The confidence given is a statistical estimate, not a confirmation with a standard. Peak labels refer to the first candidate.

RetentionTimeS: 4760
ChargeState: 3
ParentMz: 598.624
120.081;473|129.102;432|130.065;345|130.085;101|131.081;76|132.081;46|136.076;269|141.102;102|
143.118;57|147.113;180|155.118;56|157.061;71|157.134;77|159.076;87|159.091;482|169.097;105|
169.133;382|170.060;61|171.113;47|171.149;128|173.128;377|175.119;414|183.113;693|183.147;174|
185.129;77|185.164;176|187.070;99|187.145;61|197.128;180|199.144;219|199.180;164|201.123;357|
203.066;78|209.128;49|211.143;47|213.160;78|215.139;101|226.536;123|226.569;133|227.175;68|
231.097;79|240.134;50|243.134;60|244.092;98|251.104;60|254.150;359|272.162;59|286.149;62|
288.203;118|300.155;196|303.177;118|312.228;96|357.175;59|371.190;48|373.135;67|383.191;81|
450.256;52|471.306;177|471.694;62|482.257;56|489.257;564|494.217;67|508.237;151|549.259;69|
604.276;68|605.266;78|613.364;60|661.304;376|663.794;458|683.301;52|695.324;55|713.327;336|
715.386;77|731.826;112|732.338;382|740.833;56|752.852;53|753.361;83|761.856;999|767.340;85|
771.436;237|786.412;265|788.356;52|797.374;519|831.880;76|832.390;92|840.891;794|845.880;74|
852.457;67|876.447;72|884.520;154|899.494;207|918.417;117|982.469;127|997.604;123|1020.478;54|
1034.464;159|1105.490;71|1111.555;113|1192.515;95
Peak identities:
mz,ion
175.119,y1 +R
303.177,y2 +Q
489.257,y3 +W
661.304,y5 +GD
732.338,y6 +A
918.417,y7 +W
663.794,y11^2
713.327,y12^2 +V
761.856,y13^2 +P
508.237,y13^3
797.374,y14^2 +A
840.891,y15^2 +S
201.123,b2 +LS
272.162,b3 +A
876.447,b9
286.149,y2-NH3
752.852,y13-H2O^2
831.880,y15-H2O^2
183.113,b2-H2O
254.150,b3-H2O
173.128,a2
131.081,internal SA-CO
141.102,internal AP-CO
159.076,internal SA
169.097,internal AP
169.133,internal PV-CO
197.128,internal PV
244.092,internal AGD
159.091,imm(W)
Candidate sequences: {"LSAPVGEVTWAGDWQR and a sodium ion in place of a proton (+21.982 Da), position not fixed by the fragments": "high"}
Source protein: ABC-type dipeptide transport system, periplasmic component (Ferpe_0409, H9UAK6); Position in protein: 468-483; Taxon: Fervidobacterium pennivorans; Precursor neutral mass: 1792.850 Da

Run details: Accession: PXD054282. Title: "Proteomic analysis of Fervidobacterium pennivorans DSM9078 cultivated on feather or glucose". Sample source (organism): Fervidobacterium pennivorans DSM 9078. Experimental condition: strain: DSM 9078; genome: CP003260. The protease here was trypsin. Instrument | Orbitrap Exploris 480.